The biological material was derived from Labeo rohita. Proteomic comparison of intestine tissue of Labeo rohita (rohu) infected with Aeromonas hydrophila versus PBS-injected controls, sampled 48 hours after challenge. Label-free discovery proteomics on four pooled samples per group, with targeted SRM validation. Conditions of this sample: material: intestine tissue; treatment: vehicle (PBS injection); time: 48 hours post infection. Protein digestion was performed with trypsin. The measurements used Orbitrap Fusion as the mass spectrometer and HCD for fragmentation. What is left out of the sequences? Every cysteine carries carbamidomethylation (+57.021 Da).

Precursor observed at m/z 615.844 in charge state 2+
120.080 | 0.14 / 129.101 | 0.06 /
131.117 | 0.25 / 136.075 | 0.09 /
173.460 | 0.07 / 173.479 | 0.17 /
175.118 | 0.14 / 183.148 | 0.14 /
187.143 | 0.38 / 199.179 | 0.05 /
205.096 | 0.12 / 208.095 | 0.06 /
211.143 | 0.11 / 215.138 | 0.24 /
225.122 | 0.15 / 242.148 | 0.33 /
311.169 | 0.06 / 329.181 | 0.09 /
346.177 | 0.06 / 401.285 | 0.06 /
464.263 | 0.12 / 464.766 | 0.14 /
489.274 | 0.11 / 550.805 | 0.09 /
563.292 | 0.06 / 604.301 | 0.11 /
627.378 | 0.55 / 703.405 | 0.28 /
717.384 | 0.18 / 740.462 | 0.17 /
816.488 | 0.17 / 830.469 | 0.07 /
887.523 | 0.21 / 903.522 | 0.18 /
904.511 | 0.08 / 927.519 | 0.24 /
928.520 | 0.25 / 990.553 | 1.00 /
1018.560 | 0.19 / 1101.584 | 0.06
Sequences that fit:
- FGVPLIDGGTVR | 99%
Calculated mass: 1229.6768 Da | Share of listed intensity explained: 31% | Bonds covered: 7 of 11 | Order not fixed by the main ion series: F1-G2, G8-V11
Explained peaks: 120.080 = F immonium; 175.118 = y1; 205.096 = b2; 464.263 = y9++; 464.766 = y9++ M+1; 489.274 = y5; 604.301 = y6; 627.378 = b6; 717.384 = y7; 830.469 = y8; 927.519 = y9; 928.520 = y9 M+1